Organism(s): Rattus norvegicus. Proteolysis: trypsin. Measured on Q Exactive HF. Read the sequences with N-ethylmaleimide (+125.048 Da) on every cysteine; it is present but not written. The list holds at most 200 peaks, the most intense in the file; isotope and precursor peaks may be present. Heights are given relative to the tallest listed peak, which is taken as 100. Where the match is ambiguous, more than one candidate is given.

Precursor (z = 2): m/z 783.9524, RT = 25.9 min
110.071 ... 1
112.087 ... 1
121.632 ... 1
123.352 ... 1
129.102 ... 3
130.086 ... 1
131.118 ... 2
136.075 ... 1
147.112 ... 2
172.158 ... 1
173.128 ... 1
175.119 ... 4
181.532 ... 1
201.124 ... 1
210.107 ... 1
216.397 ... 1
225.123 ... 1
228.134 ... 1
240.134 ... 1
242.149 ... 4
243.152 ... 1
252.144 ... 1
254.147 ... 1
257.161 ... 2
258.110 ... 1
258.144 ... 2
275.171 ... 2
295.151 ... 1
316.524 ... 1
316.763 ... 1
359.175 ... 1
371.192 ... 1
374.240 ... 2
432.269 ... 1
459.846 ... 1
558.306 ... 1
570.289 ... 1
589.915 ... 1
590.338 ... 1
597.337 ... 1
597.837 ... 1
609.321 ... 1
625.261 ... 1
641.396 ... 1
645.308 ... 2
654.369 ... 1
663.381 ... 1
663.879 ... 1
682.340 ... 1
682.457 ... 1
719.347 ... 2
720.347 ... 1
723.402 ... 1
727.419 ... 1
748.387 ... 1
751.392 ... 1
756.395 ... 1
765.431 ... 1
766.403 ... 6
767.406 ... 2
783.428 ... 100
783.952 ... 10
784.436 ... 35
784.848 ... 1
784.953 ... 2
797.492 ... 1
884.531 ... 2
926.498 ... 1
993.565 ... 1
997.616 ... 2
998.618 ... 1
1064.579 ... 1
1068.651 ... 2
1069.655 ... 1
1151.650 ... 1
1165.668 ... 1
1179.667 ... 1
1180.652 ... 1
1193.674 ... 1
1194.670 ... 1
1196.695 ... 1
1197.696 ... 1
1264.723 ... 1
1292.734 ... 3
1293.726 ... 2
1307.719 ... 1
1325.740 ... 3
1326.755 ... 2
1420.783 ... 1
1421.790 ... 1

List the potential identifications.
LQEQALSRPAVVQK, 0.99

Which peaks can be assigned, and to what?
112.087: imm(R-17), 129.102: y1-18, 130.086: y1-17, 147.112: y1, 173.128: int. LS-28, 201.124: int. LS, 225.123: b2-17, 228.134: int. VQ, 242.149: b2, 243.152: b2 13C, 257.161: y2-18, 258.110: int. QE, 258.144: y2-17, 275.171: y2, 371.192: b3, 374.240: y3, 570.289: b5, 590.338: y11-17(2+), 597.337: b11(2+), 597.837: b11(2+) 13C, 641.396: y6, 654.369: y12-18(2+), 663.381: y12(2+), 663.879: y12(2+) 13C, 727.419: y13(2+), 783.952: prec(2+), 797.492: y7, 884.531: y8, 926.498: b8, 997.616: y9, 998.618: y9 13C, 1068.651: y10, 1069.655: y10 13C, 1165.668: a11, 1179.667: y11-17, 1193.674: b11, 1194.670: b11 13C, 1196.695: y11, 1197.696: y11 13C, 1292.734: b12, 1325.740: y12, 1326.755: y12 13C, 1420.783: b13, 1421.790: b13 13C

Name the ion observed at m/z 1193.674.
m/z 1193.674 represents b11, namely the first 11 residues (LQEQALSRPAV), charge 1+.